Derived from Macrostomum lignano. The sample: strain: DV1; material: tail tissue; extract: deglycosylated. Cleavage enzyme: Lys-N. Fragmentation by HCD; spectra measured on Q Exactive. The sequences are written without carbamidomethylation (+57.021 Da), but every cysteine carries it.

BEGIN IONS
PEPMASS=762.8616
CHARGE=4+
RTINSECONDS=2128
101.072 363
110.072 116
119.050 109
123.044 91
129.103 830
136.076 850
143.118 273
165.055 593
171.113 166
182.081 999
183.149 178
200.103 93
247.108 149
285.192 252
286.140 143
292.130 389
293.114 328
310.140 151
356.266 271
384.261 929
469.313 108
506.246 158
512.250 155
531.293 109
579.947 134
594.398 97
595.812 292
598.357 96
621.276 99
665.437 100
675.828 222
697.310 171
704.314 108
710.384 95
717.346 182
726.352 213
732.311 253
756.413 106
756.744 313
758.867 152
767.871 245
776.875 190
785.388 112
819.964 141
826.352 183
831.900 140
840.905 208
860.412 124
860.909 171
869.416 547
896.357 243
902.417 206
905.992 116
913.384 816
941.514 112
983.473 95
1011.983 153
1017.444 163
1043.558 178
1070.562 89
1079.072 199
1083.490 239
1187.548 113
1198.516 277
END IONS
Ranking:
  KGVVPLAGSHDECTTQGLDGLSERCAQY (confidence 0.99)
Mods: only the fixed ones
Elemental formula: C126H202N38O46S2
Calculated mass: 3047.4077 Da
Share of listed intensity explained: 69%
Taxon: Macrostomum lignano
Neutral mass: 3047.417 Da
Explained peaks: 182.081: y1 | 384.261: b4 | 136.076: immonium Y | 913.384: y7 | 869.416: b17++ | 292.130: y2-H2O | 101.072: immonium Q | 293.114: y2-NH3 | 595.812: b12++ | 1198.516: y10 | 143.118: internal-GL-CO | 356.266: a4 | 285.192: b3 | 767.871: b15-H2O++ | 896.357: y7-NH3 | 1083.490: y9 | 675.828: b13++ | 726.352: b14++ | 840.905: b16++ | 776.875: b15++ | 826.352: y6 | 717.346: b14-H2O++ | 1043.558: b11-H2O | 860.909: b17-NH3++ | 697.310: y5 | 171.113: internal-GL | 1011.983: b20++ | 310.140: y2 | 286.140: internal-GLD | 831.900: b16-H2O++ | 579.947: b17+++ | 860.412: b17-H2O++ | 110.072: immonium H | 531.293: b11++ | 665.437: b7 | 594.398: b6 | 983.473: b19++ | 200.103: internal-AQ